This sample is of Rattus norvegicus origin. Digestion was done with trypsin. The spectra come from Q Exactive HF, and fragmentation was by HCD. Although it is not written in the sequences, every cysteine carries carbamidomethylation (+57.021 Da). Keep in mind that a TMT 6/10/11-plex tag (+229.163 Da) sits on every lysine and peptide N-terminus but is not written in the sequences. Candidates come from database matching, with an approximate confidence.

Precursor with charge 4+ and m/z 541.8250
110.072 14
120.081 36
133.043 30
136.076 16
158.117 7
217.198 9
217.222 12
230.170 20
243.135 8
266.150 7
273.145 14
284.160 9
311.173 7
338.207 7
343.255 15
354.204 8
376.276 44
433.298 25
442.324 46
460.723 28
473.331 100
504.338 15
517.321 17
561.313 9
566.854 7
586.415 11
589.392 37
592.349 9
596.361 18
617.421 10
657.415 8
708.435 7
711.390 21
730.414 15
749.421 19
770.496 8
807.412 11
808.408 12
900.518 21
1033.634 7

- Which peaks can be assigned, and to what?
  376.276 y_1
473.331 y_2
586.415 y_3
1033.634 y_7
517.321 y_7++
566.854 y_8++
708.435 y_11++
343.255 b_1
442.324 b_2
589.392 b_3
749.421 b_4
266.150 int(PSV-H2O)
284.160 int(PSV)
311.173 int(PVN)
561.313 int(PVNHL)
110.072 imm H
120.081 imm F
133.043 imm C(cam)
230.170 tag ion

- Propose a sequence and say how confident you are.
  IVFCPSVVPVNHLPK [very strong, 99%]

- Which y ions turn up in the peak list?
  y1, y2, y3, y7, y8 and y11.

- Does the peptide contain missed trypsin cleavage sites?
  Zero missed sites.

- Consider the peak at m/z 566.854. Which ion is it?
  The annotation at m/z 566.854 is y_8++, which stands for the last 8 residues (VPVNHLPK), charge 2+.